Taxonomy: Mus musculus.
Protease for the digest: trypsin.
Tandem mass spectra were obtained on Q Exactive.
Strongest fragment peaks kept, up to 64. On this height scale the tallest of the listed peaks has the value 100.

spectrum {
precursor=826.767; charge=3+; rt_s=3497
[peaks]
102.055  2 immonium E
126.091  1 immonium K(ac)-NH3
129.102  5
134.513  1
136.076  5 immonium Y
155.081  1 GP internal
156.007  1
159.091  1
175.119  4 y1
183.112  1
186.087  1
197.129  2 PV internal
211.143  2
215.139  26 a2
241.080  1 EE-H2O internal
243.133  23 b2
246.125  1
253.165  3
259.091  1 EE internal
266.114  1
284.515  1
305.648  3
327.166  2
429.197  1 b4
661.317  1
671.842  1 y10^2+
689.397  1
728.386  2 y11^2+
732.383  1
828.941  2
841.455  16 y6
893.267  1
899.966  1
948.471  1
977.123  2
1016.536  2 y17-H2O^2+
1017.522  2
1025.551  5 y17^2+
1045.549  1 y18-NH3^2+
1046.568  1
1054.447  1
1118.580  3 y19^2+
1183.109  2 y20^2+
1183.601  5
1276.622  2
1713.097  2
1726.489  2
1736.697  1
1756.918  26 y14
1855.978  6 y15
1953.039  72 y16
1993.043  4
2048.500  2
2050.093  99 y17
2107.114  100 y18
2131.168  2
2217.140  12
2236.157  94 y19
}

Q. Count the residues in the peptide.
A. Number of residues: 21.

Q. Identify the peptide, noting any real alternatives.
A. {"LEEGPPVTTVLTREDGLK(ac)YYR": "99%"}

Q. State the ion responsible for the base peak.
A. m/z 2107.114, ion y18, the last 18 residues (GPPVTTVLTREDGLKYYR), charge 1+.

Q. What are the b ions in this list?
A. b2 and b4.

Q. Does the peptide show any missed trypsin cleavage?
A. Number missed: 1, directly after R13.